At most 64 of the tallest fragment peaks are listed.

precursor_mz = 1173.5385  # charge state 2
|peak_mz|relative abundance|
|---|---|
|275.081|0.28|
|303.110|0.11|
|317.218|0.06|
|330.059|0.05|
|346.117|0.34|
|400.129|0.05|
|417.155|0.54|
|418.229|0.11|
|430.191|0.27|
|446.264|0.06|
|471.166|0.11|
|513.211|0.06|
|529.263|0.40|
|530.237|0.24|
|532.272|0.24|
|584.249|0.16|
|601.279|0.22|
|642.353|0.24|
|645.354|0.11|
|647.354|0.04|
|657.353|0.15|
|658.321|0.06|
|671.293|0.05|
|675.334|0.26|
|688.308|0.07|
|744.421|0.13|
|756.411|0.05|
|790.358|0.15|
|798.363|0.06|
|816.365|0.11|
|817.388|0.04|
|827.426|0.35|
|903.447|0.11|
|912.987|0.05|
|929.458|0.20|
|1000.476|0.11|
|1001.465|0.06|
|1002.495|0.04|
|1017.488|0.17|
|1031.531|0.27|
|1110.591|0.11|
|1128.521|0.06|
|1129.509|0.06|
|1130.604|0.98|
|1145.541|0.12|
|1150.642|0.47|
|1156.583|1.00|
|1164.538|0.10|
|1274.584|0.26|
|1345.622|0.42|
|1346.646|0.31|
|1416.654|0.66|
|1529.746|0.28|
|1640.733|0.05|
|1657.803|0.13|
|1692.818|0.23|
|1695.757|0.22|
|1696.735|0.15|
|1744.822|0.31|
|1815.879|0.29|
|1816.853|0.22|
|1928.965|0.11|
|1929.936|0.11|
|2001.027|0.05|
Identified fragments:
| m/z | ion |
|---|---|
| 275.081 | b2+ |
| 303.110 | internal-C[Carbamidomethyl]AA |
| 317.218 | y3+ |
| 346.117 | b3+ |
| 400.129 | b4-NH3+ |
| 417.155 | b4+ |
| 446.264 | y4+ |
| 513.211 | b5-NH3+ |
| 530.237 | b5+ |
| 584.249 | b6-NH3+ |
| 601.279 | b6+ |
| 671.293 | b7-NH3+ |
| 675.334 | y6+ |
| 688.308 | b7+ |
| 790.358 | y7+ |
| 798.363 | b8-H2O+ |
| 816.365 | b8+ |
| 903.447 | y8+ |
| 929.458 | b9+ |
| 1000.476 | b10+ |
| 1017.488 | y9+ |
| 1128.521 | y10-NH3+ |
| 1145.541 | y10+ |
| 1164.538 | p-NH3++ |
| 1274.584 | y11+ |
| 1345.622 | y12+ |
| 1416.654 | y13+ |
| 1529.746 | y14+ |
| 1657.803 | y15+ |
| 1744.822 | y16+ |
| 1815.879 | y17+ |
| 1928.965 | y18+ |
Interpretation: NC[Carbamidomethyl]AALASQIAAEQNLDNDEGLK via the M+1 peak
Certainty: 0.90
Modifications: carbamidomethylation on C2
Source protein: Programmed cell death 6-interacting protein (PDCD6IP, Q8WUM4)
Location: 126-147
Taxon: Homo sapiens
Precursor neutral mass: 2345.062 Da (M+1 peak)
Stretches of unproven order: N1-C2, N17-D18, G20-K22

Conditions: Organism of origin: Homo sapiens. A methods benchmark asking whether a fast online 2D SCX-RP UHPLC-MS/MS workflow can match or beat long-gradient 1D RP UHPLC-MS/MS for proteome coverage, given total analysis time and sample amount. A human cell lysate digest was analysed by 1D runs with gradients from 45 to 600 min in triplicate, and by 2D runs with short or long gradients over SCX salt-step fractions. Experimental condition: material: cell lysate tryptic digest; method: 1D RP UHPLC-MS/MS, 480 min gradient. How were the ions fragmented? By HCD.